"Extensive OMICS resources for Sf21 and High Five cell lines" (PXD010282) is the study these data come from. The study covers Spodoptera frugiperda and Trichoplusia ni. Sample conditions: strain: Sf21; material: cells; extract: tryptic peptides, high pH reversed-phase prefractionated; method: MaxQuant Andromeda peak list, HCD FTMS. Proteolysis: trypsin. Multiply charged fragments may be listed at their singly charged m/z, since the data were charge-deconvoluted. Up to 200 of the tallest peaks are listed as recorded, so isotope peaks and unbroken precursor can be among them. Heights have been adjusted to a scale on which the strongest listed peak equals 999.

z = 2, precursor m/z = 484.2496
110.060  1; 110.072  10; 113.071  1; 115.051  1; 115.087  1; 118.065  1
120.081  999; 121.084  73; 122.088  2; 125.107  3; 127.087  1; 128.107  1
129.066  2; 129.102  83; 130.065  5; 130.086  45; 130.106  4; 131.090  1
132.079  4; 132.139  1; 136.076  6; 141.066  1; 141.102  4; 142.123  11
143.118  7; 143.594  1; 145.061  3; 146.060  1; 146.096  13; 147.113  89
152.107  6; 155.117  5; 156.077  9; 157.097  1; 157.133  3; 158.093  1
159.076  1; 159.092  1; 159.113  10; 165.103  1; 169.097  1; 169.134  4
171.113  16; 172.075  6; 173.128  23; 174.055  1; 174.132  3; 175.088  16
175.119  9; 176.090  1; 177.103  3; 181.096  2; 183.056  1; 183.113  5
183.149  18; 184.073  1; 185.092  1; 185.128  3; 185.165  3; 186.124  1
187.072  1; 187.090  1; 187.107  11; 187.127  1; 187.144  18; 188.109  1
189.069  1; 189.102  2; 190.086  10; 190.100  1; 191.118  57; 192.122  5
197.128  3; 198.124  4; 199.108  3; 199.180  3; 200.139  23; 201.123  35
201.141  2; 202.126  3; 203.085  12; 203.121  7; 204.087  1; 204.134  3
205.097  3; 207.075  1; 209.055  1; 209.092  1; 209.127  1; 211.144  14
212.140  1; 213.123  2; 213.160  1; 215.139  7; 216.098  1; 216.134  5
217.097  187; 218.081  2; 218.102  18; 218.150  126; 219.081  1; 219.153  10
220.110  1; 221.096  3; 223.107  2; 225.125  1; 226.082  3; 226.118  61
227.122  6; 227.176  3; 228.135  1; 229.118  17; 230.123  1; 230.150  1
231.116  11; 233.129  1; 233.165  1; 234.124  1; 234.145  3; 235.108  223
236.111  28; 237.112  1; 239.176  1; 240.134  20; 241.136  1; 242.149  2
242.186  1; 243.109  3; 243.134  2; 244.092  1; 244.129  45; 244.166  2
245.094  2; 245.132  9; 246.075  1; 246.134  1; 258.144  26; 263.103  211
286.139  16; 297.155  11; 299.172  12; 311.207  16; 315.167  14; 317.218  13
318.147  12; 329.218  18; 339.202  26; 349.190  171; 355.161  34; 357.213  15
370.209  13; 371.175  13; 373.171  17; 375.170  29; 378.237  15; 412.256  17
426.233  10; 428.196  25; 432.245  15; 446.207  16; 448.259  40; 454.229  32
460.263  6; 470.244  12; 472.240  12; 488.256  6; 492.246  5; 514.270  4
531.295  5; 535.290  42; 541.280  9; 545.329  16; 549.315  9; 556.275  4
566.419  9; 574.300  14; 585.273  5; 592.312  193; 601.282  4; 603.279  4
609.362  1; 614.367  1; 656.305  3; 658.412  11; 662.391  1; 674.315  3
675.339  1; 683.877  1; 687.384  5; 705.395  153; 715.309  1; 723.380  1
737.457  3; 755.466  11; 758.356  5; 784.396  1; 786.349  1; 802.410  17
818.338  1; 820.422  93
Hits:
* FDLGSVMAK: 99%
Modifications: none
Molecular formula: C43H70N10O13S
Bond coverage: 8 of 8
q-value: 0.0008
Source protein: Uncharacterized protein LOC118279006 (LOC118279006, A0A9R0F3W3)
Residues: 2209-2217
Taxon: Spodoptera frugiperda
Precursor neutral mass: 966.485 Da
Stretches of unproven order: none
Interpreted peaks: 147.113 is y1 | 218.150 is y2 | 349.190 is y3 | 448.259 is y4 | 535.290 is y5 | 592.312 is y6 | 705.395 is y7 | 820.422 is y8 | 263.103 is b2 | 129.102 is y1-H2O | 130.086 is y1-NH3 | 200.139 is y2-H2O | 201.123 is y2-NH3 | 574.300 is y6-H2O | 687.384 is y7-H2O | 802.410 is y8-H2O | 245.094 is b2-H2O | 235.108 is a2 | 143.118 is internal LG-CO | 145.061 is internal GS | 159.113 is internal SV-CO | 169.097 is internal SV-H2O | 171.113 is internal LG | 175.088 is internal MA-CO | 187.107 is internal SV | 203.085 is internal MA | 203.121 is internal VM-CO | 226.118 is internal GSV-H2O | 229.118 is internal DL | 231.116 is internal VM | 240.134 is internal LGS-H2O | 244.129 is internal GSV | 258.144 is internal LGS | 286.139 is internal DLG | 318.147 is internal SVM | 357.213 is internal LGSV | 373.171 is internal DLGS | 375.170 is internal GSVM | 120.081 is imm F | 121.084 is imm F+i | 122.088 is imm F+2i | 130.106 is y1-H2O+i | 131.090 is y1-NH3+i | 176.090 is internal MA-CO+i | 188.109 is internal SV+i | 201.141 is y2-H2O+i | 202.126 is y2-NH3+i | 204.087 is internal MA+i | 219.153 is y2+i | 227.122 is internal GSV-H2O+i | 230.123 is internal DL+i | 236.111 is a2+i | 237.112 is a2+2i | 241.136 is internal LGS-H2O+i | 245.132 is internal GSV+i | 246.134 is internal GSV+2i